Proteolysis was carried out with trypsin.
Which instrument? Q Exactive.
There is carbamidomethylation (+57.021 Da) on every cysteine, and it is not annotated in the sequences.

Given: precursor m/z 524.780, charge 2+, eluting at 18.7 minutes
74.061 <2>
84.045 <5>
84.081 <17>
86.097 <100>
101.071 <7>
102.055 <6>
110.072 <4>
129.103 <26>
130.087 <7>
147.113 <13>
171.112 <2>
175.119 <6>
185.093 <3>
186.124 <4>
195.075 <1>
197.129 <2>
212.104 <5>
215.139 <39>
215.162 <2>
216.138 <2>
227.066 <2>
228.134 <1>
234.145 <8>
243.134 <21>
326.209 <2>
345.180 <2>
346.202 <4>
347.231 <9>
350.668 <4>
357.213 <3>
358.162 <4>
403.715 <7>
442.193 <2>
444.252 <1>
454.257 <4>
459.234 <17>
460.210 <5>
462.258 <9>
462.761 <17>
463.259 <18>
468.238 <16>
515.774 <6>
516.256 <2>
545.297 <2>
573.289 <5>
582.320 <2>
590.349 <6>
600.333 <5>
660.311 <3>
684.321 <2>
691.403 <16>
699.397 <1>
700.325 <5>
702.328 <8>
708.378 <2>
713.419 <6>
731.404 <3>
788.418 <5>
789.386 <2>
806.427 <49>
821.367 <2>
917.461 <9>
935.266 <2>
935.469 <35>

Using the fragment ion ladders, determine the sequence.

Neutral precursor mass: 1047.545 Da, from m/z 524.780 at charge 2+.

Start at 19.018 (water plus a proton) and follow the y series from the C-terminus:
y1 147.113: +128.095 = K
y2 234.145: +87.032 = S
y3 347.231: +113.086 = L/I
y4 462.258: +115.027 = D
y5 590.349: +128.091 = K
y6 691.403: +101.054 = T
y7 806.427: +115.024 = D
y8 935.469: +129.042 = E
Step from the final y ion to the whole peptide (MH+): 113.08 = L/I

Reading the b ions from the N-terminus, with a proton (1.007) as the start:
b2 243.134: +242.127 = a gap, perhaps E + L/I, or K + N
b3 358.162: +115.028 = D
b(n) 702.328: +344.166 = an open gap
Subtract the last b ion from the whole peptide (MH+, less water): 328.21 = an open gap

The spectrum matches IEDTKDLSK, whose calculated mass is 1047.545 Da. Note that the steps do not separate L from I.

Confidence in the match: high
Marked peaks: 74.061 = imm(T) | 84.045 = imm(E-H2O) | 84.081 = imm(K-NH3) | 86.097 = imm(L/I) | 102.055 = imm(E) | 129.103 = y1-H2O | 130.087 = y1-NH3 | 147.113 = y1 | 215.139 = a2 | 216.138 = y2-H2O | 234.145 = y2 | 243.134 = b2 | 345.180 = internal DTK | 346.202 = y6++ | 347.231 = y3 | 357.213 = internal KDL | 358.162 = b3 | 403.715 = y7++ | 444.252 = y4-H2O | 459.234 = y8-H2O++ | 462.258 = y4 | 468.238 = y8++ | 515.774 = precursor-H2O++ | 590.349 = y5 | 684.321 = b6-H2O | 691.403 = y6 | 702.328 = b6 | 788.418 = y7-H2O | 806.427 = y7 | 917.461 = y8-H2O | 935.469 = y8